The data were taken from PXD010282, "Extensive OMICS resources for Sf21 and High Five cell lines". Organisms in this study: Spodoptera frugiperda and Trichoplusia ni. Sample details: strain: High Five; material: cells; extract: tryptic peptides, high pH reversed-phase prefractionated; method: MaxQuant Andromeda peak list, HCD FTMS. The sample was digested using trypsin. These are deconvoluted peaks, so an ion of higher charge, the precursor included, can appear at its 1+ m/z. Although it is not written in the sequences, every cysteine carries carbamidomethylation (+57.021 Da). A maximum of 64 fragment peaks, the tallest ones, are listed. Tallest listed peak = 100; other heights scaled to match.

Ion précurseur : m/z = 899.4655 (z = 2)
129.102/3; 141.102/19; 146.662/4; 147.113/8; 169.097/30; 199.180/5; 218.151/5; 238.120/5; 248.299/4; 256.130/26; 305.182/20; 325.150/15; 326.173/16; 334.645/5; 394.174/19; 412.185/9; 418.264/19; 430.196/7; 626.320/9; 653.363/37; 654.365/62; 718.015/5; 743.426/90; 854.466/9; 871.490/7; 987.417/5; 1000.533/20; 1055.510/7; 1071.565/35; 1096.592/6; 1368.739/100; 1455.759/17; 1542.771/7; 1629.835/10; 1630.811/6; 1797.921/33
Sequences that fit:
* PASSSPSLAEQPLDLSAK	99%
Calculated mass: 1796.9156 Da
Mass error: +0.5 ppm
Matched intensity: 75%
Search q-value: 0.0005
Source protein: Mushroom body large-type Kenyon cell-specific protein 1 isoform X1 (LOC113494979, A0A7E5VLZ8)
Position in protein: 237-254
Order taken from the database: P1-A2, P6-L8, P12-D14
Fragment matches:
147.11  y1
218.15  y2
305.18  y3
418.26  y4
743.43  y7
871.49  y8
1000.53  y9
1071.57  y10
1368.74  y13
1455.76  y14
1629.84  y16
169.10  b2
256.13  b3
430.20  b5
1055.51  b11
129.10  y1-H2O
854.47  y8-NH3
238.12  b3-H2O
325.15  b4-H2O
412.19  b5-H2O
141.10  a2
1797.92  parent
326.17  internal PLD